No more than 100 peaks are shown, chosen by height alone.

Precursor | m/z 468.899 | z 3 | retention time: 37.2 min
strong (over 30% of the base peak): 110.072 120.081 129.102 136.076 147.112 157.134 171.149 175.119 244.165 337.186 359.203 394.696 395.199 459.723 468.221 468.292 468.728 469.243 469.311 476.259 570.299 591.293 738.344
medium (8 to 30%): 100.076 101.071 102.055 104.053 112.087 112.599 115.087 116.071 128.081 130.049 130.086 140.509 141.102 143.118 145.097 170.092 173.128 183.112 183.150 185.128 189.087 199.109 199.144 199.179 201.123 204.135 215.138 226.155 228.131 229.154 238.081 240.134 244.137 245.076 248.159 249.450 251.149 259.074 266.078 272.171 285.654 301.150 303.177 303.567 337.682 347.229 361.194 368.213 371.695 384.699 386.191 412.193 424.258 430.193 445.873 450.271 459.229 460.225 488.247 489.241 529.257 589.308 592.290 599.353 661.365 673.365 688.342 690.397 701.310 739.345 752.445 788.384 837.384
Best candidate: KGDEVDGIDEVTK [90%]
PTMs: none; Formula: C58H97N15O25; Calculated monoisotopic mass: 1403.6780 Da; Share of listed intensity explained: 17%; Bond coverage: 8 of 12
Marked peaks: 147.112 = y1, 248.159 = y2, 347.229 = y3, 591.293 = y5, 488.247 = y9^2, 301.150 = b3, 430.193 = b4, 529.257 = b5, 701.310 = b7, 129.102 = y1-18, 130.086 = y1-17, 116.071 = y2-17^2, 102.055 = imm. E

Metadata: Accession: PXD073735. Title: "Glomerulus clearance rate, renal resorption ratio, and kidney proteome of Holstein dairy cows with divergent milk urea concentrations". The sample material stems from Bos taurus. Experimental condition: strain: German Holstein; material: kidney cortex and medulla; medium: total mixed ration, 15% crude protein. Enzymatic digestion was performed using trypsin. Note that the instrument was Q Exactive HF.